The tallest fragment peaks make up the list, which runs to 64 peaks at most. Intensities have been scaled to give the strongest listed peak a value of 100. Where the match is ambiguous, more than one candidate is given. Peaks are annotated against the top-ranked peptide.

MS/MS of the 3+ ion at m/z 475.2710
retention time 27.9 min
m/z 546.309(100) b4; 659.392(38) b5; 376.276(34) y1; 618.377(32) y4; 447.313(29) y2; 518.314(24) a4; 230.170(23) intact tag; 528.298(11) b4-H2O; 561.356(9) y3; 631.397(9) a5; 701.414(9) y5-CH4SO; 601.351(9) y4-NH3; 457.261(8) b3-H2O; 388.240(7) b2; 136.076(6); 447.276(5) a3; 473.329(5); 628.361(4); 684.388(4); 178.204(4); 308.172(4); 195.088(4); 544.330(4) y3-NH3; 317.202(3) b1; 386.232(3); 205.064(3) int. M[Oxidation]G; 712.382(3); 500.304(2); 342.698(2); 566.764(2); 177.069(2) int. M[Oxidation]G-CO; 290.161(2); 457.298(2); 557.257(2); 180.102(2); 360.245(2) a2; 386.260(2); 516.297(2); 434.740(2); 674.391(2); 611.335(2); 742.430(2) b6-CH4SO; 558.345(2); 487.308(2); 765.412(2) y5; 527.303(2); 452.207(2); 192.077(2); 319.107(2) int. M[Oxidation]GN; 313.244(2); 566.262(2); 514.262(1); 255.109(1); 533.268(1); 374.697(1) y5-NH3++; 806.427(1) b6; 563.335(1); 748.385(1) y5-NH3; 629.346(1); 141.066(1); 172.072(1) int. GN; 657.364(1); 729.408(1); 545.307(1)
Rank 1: [TMT6plex]-SASAIM[Oxidation]GNAK[TMT6plex] - high
Mods: a TMT 6/10/11-plex tag on the N-terminus, oxidation on M6 and a TMT 6/10/11-plex tag on K10
Theoretical neutral mass: 1422.7906 Da
Error: +0.4 ppm
Matched intensity: 82%
Cleavages seen: 8 of 9
Measured neutral mass: 1422.791 Da
Cleavage: one end was not made by the enzyme
Residues the ladder does not order: S3-A4

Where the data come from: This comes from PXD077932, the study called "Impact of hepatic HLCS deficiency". The sample material stems from Mus musculus. The sample: run type: fraction series; material: liver; genotype: Hlcs floxed; time: 24 h fasted; tmt mix: eGFP-injected control and iCre-injected Hlcs liver knockout; fraction: 3. The proteins had been digested by trypsin. Instrument = Orbitrap Fusion Lumos; fragmentation = HCD.